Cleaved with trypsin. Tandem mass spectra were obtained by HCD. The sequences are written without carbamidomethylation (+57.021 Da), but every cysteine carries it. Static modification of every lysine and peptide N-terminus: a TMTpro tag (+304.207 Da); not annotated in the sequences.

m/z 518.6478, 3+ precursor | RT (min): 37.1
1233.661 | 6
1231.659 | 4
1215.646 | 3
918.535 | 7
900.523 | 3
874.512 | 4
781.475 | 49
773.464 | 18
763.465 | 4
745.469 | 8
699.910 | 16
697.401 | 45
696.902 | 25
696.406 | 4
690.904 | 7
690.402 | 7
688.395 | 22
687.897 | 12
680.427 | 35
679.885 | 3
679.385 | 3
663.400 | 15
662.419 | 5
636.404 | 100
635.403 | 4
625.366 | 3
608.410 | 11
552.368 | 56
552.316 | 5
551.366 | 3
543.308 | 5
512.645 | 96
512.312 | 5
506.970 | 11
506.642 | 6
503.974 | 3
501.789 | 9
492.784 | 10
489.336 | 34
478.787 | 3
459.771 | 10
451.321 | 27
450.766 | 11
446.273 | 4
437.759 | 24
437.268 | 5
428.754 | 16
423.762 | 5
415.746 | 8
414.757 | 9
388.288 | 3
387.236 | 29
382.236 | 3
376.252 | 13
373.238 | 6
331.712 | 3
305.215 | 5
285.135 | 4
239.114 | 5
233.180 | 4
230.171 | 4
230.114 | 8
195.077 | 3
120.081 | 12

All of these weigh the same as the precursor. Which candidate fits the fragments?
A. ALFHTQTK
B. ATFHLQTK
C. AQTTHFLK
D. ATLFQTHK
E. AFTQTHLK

(A)
Matched b and y ions by option: 15 for A, 8 for B, 3 for C, 3 for D and 3 for E.

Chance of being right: 99%
Ions assigned: 451.321: y1 +K; 552.368: y2 +T; 680.427: y3 +Q; 781.475: y4 +T; 918.535: y5 +H; 459.771: y5²⁺; 376.252: b1 +A; 489.336: b2 +L; 636.404: b3 +F; 773.464: b4 +H; 387.236: b4²⁺; 874.512: b5 +T; 437.759: b5²⁺; 501.789: b6²⁺ +Q; 552.316: b7²⁺ +T; 662.419: y3-H2O; 663.400: y3-NH3; 331.712: y3-H2O²⁺; 763.465: y4-H2O; 382.236: y4-H2O²⁺; 900.523: y5-H2O; 450.766: y5-H2O²⁺; 428.754: b5-H2O²⁺; 492.784: b6-H2O²⁺; 543.308: b7-H2O²⁺; 608.410: a3; 745.469: a4; 512.645: precursor-H2O³⁺; 230.114: internal TQ; 239.114: internal HT; 285.135: internal FH; 120.081: imm(F); 305.215: tag ion